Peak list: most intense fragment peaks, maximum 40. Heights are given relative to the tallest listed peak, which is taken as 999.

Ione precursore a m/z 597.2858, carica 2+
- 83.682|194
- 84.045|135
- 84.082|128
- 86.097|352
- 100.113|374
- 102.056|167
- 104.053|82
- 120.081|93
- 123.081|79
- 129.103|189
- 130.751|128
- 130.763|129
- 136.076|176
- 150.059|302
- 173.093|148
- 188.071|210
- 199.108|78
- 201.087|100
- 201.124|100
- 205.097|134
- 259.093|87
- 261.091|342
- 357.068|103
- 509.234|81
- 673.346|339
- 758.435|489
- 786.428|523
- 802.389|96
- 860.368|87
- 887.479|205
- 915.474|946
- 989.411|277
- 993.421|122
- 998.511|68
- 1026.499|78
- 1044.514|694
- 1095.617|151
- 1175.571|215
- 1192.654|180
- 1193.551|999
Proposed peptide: KRMQEIEEM
Confidence in the match: 0.70
Not ruled out: RQQM[+15.9949]ILEEM, probability 0.25
More than one sequence is compatible with the scan.
Assigned peaks for the first candidate: 84.045 [E-H2O immonium]; 84.082 [K-NH3 immonium]; 86.097 [L/I immonium]; 102.056 [E immonium]; 104.053 [M immonium]; 150.059 [y1]; 261.091 [y2-H2O]; 673.346 [b5]; 758.435 [a6]; 786.428 [b6]; 887.479 [a7]; 915.474 [b7]; 1026.499 [b8-H2O]; 1044.514 [b8]

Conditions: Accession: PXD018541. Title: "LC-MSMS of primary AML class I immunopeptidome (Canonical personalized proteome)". In terms of species, the sample is from Homo sapiens. The sample: material: xenograft tumor from NSG mouse; clinical group: acute myeloid leukemia; extract: MHC class I peptides. Proteolytic digestion was not part of the sample preparation. Instrument: Q Exactive HF.